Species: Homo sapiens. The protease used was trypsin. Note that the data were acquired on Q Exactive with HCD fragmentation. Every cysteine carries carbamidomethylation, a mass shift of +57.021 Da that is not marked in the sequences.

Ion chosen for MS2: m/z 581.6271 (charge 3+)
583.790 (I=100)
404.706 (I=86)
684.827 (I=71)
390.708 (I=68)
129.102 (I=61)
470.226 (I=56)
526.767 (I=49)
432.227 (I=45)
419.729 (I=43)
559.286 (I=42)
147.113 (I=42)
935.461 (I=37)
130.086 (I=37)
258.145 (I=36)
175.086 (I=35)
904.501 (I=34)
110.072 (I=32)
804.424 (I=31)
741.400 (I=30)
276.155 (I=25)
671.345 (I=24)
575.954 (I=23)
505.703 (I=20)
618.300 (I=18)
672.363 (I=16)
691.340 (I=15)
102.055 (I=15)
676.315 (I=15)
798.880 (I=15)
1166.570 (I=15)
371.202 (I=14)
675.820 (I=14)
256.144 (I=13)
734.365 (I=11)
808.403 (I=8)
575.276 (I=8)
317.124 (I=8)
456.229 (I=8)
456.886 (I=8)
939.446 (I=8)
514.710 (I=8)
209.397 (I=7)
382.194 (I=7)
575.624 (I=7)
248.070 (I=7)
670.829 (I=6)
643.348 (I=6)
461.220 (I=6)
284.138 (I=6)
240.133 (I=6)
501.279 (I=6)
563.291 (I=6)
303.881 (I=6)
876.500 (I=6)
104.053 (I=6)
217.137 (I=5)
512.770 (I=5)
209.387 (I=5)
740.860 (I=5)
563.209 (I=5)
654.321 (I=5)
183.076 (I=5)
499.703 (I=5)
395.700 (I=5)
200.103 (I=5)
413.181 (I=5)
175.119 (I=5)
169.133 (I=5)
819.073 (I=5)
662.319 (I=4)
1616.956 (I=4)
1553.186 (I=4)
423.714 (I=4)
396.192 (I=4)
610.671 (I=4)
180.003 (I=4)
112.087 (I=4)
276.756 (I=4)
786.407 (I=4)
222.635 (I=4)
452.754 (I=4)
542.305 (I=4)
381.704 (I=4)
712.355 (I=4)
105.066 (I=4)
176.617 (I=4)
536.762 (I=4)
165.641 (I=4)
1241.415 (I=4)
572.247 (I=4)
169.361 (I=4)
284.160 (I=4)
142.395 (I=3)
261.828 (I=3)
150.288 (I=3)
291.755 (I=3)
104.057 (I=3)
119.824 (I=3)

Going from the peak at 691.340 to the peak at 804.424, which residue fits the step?
Observed 113.084, residue mass 113.084, matched to leucine or isoleucine (L/I).

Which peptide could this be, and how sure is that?
RKEQEHMINW[Oxidation]VEK
Estimated probability: 0.90

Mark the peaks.
ion	m/z
imm(E)	102.055
imm(M)	104.053
imm(H)	110.072
imm(R-NH3)	112.087
y1-H2O	129.102
y1-NH3	130.086
y1	147.113
y2-H2O	258.145
y2	276.155
internal NW[Oxidation]	317.124
b6-H2O++	395.700
b6-NH3++	396.192
b6++	404.706
b7-H2O++	461.220
b7++	470.226
b8++	526.767
y8++	536.762
b4	542.305
y4-H2O	559.286
b9-NH3++	575.276
parent-H2O+++	575.624
parent-NH3+++	575.954
b9++	583.790
a5	643.348
b5-NH3	654.321
b5	671.345
b10-H2O++	675.820
b10-NH3++	676.315
b10++	684.827
y5	691.340
b11++	734.365
y6-H2O	786.407
b12++	798.880
y6	804.424
b6	808.403
y7	935.461
b7	939.446
b9	1166.570

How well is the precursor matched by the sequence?
The deviation from the calculated m/z of 581.6263 is +1.4 ppm.

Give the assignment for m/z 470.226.
m/z 470.226 is identified as b7++, representing the first 7 residues (RKEQEHM), charge 2+.